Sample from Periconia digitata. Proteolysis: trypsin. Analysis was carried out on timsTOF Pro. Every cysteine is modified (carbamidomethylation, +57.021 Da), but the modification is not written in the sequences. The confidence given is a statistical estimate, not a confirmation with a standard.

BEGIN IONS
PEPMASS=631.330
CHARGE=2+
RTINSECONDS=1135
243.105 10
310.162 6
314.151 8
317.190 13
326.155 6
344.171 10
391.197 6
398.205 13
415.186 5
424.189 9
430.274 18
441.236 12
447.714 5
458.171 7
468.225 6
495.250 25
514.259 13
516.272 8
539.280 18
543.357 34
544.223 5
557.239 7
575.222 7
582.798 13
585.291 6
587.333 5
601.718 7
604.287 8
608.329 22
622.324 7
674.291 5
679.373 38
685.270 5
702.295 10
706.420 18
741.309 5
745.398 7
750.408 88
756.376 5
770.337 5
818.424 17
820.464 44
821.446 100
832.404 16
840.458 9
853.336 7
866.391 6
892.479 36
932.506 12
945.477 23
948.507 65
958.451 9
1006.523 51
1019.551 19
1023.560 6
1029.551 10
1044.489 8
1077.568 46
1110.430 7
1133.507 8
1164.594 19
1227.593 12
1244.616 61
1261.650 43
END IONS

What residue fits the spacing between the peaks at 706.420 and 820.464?
Peak-to-peak difference 114.044; matches asparagine (N), residue mass 114.043.

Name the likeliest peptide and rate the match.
{"GANAQNYIIAAR": "99%"}

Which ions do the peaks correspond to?
948.507: y8, 820.464: y7, 1261.650: prec, 543.357: y5, 945.477: b9, 1019.551: y9, 430.274: y4, 706.420: y6, 832.404: b8, 317.190: y3, 243.105: b3, 702.295: b7-17, 424.189: b5-18, 314.151: b4, 622.324: prec-18^2+, 391.197: internal-NYI

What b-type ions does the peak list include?
b3, b4, b8 and b9.

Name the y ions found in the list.
y3, y4, y5, y6, y7, y8 and y9.

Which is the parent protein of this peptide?
Glycosyltransferase family 28 N-terminal domain-containing protein (PDIGIT_LOCUS12945, A0A9W4UP68), residues 1015 to 1026.

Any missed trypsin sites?
None were missed.